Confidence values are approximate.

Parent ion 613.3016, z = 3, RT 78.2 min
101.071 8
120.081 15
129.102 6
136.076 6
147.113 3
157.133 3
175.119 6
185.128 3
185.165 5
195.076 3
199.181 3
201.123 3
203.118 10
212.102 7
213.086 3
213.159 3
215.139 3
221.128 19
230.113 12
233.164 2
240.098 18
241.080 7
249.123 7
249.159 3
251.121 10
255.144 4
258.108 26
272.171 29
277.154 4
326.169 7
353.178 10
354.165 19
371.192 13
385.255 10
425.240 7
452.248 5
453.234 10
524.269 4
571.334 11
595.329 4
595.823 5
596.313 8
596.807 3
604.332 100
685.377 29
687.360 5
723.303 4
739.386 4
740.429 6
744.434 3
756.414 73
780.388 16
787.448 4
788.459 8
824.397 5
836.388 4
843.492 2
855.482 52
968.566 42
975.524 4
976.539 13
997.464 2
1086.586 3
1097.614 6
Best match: FMGETWDQVQKEIAR
Assignment confidence: probable
Lower-ranked matches: n/a
Modified residues: none; Molecular formula: C81H124N22O25S; Calculated monoisotopic mass: 1836.8829 Da; Precursor mass error: +0.1 ppm; Intensity explained: 9%; Bonds covered: 5 of 14; Protein match: Chaperone protein DnaK (dnaK, A0A6N2W131); Protein's organism: Bacteroides intestinalis; Stretches of unproven order: F1-M2, G3-E4, T5-W6, D7-V9, Q10-A14
Interpreted peaks:
101.071 8 imm(Q)
120.081 15 imm(F)
129.102 6 unassigned
136.076 6 unassigned
147.113 3 unassigned
157.133 3 unassigned
175.119 6 y1
185.128 3 unassigned
185.165 5 unassigned
195.076 3 unassigned
199.181 3 unassigned
201.123 3 unassigned
203.118 10 unassigned
212.102 7 unassigned
213.086 3 unassigned
213.159 3 unassigned
215.139 3 unassigned
221.128 19 unassigned
230.113 12 unassigned
233.164 2 unassigned
240.098 18 unassigned
241.080 7 unassigned
249.123 7 unassigned
249.159 3 unassigned
251.121 10 a2
255.144 4 unassigned
258.108 26 unassigned
272.171 29 unassigned
277.154 4 unassigned
326.169 7 unassigned
353.178 10 unassigned
354.165 19 unassigned
371.192 13 unassigned
385.255 10 unassigned
425.240 7 unassigned
452.248 5 unassigned
453.234 10 unassigned
524.269 4 unassigned
571.334 11 unassigned
595.329 4 unassigned
595.823 5 unassigned
596.313 8 unassigned
596.807 3 unassigned
604.332 100 unassigned
685.377 29 unassigned
687.360 5 y11++
723.303 4 unassigned
739.386 4 unassigned
740.429 6 unassigned
744.434 3 y6
756.414 73 unassigned
780.388 16 y13++
787.448 4 unassigned
788.459 8 unassigned
824.397 5 unassigned
836.388 4 unassigned
843.492 2 unassigned
855.482 52 unassigned
968.566 42 unassigned
975.524 4 unassigned
976.539 13 unassigned
997.464 2 unassigned
1086.586 3 y9
1097.614 6 unassigned
Likely interfering peptide: QEIVANWLPR/2 at m/z 613.34, with b2 = 258.108 | y2 = 272.171 | b3 = 371.192 | y3 = 385.255 | y4 = 571.334 | y5 = 685.377 | y6 = 756.414 | y7 = 855.482 | y8 = 968.566 | y9 = 1097.614

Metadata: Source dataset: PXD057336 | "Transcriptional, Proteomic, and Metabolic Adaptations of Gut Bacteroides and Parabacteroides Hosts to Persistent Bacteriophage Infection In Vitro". Digested with trypsin. Spectra were recorded on Orbitrap Exploris 480 using HCD fragmentation.